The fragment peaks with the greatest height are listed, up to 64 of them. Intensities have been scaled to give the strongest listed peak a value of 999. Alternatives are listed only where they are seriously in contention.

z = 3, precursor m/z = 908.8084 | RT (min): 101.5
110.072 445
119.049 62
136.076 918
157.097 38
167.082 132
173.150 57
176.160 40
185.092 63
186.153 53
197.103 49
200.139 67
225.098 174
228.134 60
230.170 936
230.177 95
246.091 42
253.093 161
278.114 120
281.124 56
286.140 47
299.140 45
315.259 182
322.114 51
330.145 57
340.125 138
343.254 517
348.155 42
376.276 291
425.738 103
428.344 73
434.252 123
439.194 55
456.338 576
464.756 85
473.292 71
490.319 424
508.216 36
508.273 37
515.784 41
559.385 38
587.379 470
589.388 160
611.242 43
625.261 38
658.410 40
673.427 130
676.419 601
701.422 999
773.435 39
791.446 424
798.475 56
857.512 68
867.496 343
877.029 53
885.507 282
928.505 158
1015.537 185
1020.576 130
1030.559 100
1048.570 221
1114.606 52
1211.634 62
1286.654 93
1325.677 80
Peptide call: (tmt)-LIMNPSYYNLGDVSHDSVNK(tmt)
How sure: very strong, 99%
Monoisotopic mass: 2723.3994 Da
Mass error: +1.4 ppm
Explained intensity: 93%
Cleavages seen: 18 of 19
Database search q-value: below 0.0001
From protein: Activating signal cointegrator 1 complex subunit 3 (ASCC3, Q8N3C0)
Measured neutral mass: 2723.403 Da
Residues whose order the peaks leave open: G11-D12
Marked peaks:
110.072 445 H immonium
119.049 62 ?
136.076 918 Y immonium
157.097 38 int. PS-28
167.082 132 int. PS-18
173.150 57 ?
176.160 40 ?
185.092 63 int. PS
186.153 53 ?
197.103 49 int. SH-28
200.139 67 int. NL-28
225.098 174 int. SH
228.134 60 int. NL
230.170 936 intact tag
230.177 95 ?
246.091 42 int. MN
253.093 161 int. HD
278.114 120 int. YN
281.124 56 ?
286.140 47 int. LGD
299.140 45 ?
315.259 182 a1
322.114 51 int. SHD-18
330.145 57 int. PSY-18
340.125 138 int. SHD
343.254 517 b1
348.155 42 int. PSY
376.276 291 y1
425.738 103 ?
428.344 73 a2
434.252 123 ?
439.194 55 int. DVSH
456.338 576 b2
464.756 85 y6(2+)
473.292 71 y2-17
490.319 424 y2
508.216 36 ?
508.273 37 y7(2+)
515.784 41 ?
559.385 38 a3
587.379 470 b3
589.388 160 y3
611.242 43 ?
625.261 38 int. PSYYN
658.410 40 y4-18
673.427 130 a4
676.419 601 y4
701.422 999 b4
773.435 39 y5-18
791.446 424 y5
798.475 56 b5
857.512 68 a6
867.496 343 b6-18
877.029 53 ?
885.507 282 b6
928.505 158 y6
1015.537 185 y7
1020.576 130 a7
1030.559 100 b7-18
1048.570 221 b7
1114.606 52 y8
1211.634 62 b8
1286.654 93 y10
1325.677 80 b9

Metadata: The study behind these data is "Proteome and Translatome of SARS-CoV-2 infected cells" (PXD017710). The biological material was derived from Homo sapiens. Experimental condition: run type: fraction series; material: cells; fraction: 7. Digest: trypsin. MS/MS on Q Exactive HF, fragmentation by HCD.